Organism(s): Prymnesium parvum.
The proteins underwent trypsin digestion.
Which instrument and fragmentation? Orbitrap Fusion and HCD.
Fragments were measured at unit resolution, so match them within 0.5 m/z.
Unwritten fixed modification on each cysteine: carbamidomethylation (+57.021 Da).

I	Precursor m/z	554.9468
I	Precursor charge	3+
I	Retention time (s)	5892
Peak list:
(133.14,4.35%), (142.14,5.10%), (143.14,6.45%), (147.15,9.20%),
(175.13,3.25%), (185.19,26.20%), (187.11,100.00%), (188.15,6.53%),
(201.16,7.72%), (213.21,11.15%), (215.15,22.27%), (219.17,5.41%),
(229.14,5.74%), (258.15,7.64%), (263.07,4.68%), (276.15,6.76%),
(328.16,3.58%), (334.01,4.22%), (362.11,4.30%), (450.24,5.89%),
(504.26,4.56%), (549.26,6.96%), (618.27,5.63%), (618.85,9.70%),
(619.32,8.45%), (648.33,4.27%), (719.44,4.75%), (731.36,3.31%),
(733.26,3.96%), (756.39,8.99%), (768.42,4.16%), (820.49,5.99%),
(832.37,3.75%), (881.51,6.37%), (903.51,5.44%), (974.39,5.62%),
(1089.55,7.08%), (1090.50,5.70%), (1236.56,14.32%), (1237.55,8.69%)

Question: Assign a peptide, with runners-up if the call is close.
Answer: TILVFDAFHDVEEK, secure

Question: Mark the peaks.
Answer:
ion	m/z
y1+	147.15
a2+	187.11
b2+	215.15
y2-H2O+	258.15
y2+	276.15
b3+	328.16
y4+	504.26
y10++	618.85
y5+	619.32
y6+	756.39
y7+	903.51
y8+	974.39
y9+	1089.55
y9+ M+1	1090.50
y10+	1236.56
y10+ M+1	1237.55

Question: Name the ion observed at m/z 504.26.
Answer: It is y4+ at m/z 504.26: the last 4 residues (VEEK), charge 1+.

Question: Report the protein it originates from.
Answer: Aconitate hydratase B (AB1Y20_016560, A0AB34IB11), residues 154 to 167.

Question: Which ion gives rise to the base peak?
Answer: m/z 187.11 is identified as a2+, representing the first 2 residues (TI), charge 1+, minus CO.